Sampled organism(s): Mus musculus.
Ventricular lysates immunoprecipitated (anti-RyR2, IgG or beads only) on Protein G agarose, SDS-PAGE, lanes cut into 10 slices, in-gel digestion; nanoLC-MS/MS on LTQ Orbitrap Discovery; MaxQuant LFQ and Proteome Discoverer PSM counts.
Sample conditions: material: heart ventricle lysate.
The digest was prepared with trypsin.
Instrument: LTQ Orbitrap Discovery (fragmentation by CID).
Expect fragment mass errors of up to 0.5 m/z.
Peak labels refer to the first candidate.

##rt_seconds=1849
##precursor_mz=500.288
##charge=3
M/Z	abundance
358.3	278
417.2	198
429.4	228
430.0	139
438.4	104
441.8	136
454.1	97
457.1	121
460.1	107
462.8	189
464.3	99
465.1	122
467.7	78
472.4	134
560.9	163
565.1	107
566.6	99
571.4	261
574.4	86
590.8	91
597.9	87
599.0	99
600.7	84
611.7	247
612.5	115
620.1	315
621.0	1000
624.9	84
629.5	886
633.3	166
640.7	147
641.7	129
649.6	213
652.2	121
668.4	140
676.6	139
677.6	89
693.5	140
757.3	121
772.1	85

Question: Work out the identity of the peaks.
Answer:
y3 358.3
y8++ 472.4
b9++ 571.4
b10++ 620.1
y10++ 629.5
y11++ 693.5

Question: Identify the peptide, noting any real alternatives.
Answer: LKQWTDKQLPNK (firm)

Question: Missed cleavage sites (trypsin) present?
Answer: 2 skipped, after K2 and K7.

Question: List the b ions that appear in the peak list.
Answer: b9 and b10.